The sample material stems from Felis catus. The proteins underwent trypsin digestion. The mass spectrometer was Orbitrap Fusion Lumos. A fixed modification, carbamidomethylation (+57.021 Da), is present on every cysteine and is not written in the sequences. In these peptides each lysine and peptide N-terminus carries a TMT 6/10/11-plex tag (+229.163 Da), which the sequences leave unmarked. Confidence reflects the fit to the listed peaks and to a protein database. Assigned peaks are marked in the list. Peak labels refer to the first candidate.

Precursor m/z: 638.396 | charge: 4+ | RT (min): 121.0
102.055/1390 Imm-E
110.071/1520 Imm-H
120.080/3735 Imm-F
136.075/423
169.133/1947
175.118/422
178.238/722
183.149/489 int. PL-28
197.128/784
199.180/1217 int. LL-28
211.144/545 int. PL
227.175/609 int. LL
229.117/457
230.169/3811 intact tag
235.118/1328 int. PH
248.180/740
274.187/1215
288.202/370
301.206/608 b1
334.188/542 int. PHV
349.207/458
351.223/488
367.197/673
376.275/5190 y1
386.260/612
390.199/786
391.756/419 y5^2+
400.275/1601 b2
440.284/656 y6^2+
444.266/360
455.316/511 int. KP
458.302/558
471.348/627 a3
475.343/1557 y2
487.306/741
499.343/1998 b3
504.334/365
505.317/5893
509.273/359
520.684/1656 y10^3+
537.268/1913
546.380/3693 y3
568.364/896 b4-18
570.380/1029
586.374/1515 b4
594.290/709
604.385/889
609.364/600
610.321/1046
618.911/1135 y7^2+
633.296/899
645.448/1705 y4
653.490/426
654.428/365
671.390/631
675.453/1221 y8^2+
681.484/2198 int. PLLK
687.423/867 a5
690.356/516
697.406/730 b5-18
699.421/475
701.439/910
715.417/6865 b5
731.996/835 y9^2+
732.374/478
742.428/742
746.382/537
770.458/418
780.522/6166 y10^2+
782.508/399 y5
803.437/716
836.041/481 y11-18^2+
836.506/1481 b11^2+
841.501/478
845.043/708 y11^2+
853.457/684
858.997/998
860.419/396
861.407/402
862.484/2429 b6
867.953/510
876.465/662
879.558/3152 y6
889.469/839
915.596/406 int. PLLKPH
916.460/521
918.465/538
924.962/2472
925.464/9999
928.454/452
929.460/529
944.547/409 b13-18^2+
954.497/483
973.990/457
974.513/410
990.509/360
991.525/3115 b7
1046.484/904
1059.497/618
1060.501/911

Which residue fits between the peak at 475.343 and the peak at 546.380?
Gap of 71.037 observed, consistent with residue mass 71.037 for alanine (A).

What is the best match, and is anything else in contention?
1. AVVSEFEPLLKPHVAVK (confidence 99%)

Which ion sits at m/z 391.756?
For m/z 391.756, the assignment is y5^2+: the last 5 residues (HVAVK), charge 2+.

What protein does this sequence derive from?
UDP-N-acetylglucosamine pyrophosphorylase 1 like 1 (UAP1L1, A0ABI7Z7D8), residues 343 to 359.